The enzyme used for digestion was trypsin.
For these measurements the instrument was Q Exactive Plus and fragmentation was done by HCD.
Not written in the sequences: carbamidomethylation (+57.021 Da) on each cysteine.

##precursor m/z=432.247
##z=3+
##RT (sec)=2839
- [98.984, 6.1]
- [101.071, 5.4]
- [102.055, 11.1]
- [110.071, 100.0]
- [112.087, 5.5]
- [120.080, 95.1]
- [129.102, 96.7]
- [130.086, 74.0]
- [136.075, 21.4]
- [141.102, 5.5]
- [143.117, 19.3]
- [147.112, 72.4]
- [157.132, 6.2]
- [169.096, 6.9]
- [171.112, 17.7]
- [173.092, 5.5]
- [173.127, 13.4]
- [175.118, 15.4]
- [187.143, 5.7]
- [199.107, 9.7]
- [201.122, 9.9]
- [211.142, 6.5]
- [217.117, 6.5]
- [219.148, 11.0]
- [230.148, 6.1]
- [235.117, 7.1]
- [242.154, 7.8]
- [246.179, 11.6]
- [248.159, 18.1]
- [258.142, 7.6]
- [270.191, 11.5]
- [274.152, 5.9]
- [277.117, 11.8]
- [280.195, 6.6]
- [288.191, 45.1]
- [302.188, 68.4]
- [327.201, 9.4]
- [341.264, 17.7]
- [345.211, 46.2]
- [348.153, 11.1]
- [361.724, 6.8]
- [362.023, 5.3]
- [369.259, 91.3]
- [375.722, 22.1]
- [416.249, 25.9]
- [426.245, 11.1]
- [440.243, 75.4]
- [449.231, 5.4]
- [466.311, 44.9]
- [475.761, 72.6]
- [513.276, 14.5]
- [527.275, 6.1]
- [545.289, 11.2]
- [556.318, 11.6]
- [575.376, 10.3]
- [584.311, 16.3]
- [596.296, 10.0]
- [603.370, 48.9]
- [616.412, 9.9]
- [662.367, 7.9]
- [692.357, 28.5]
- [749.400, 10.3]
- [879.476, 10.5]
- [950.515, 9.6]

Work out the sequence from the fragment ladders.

At charge 3+, a precursor m/z of 432.247 gives a neutral mass of 1293.719 Da.

We read the y series from the C-terminus, starting from water plus a proton (19.018):
y1 147.112: +128.094 = K
y2 248.159: +101.047 = T
y3 345.211: +97.052 = P
y4 416.249: +71.038 = A
y5 545.289: +129.040 = E
y6 692.357: +147.068 = F
MH+ exceeds the last y ion by 602.37, corresponding to a gap (residues unknown)

b ladder (N-terminus first), start = proton (1.007):
b2 270.191: +269.184 = maybe L/I + R; order not shown
b3 369.259: +99.068 = V
b4 466.311: +97.052 = P
b5 603.370: +137.059 = H
b7 879.476: +276.106 = maybe E + F; order not shown
b8 950.515: +71.039 = A
Step from the last b ion to MH+ less water: 326.20 = a gap (residues unknown)

Sequence with mass gaps: [269.184 Da]VPHFEAPTK.

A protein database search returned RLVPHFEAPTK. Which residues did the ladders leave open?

269.184: RL, 269.185 by calculation
Calculated mass 1293.719 Da; observed 1293.719 Da.

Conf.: 99%
Explained peaks:
102.055 immonium E
110.071 immonium H
112.087 immonium R-NH3
120.080 immonium F
129.102 y1-H2O
130.086 y1-NH3
141.102 int. AP-CO
147.112 y1
169.096 int. AP
171.112 int. PT-CO
199.107 int. PT
230.148 y2-H2O
235.117 int. PH
248.159 y2
270.191 b2
277.117 int. FE
302.188 b5 2+
327.201 y3-H2O
341.264 a3
345.211 y3
348.153 int. FEA
369.259 b3
375.722 b6 2+
416.249 y4
426.245 precursor-H2O 3+
440.243 b7 2+
466.311 b4
475.761 b8 2+
513.276 y9 2+
527.275 y5-H2O
545.289 y5
575.376 a5
603.370 b5
692.357 y6
879.476 b7
950.515 b8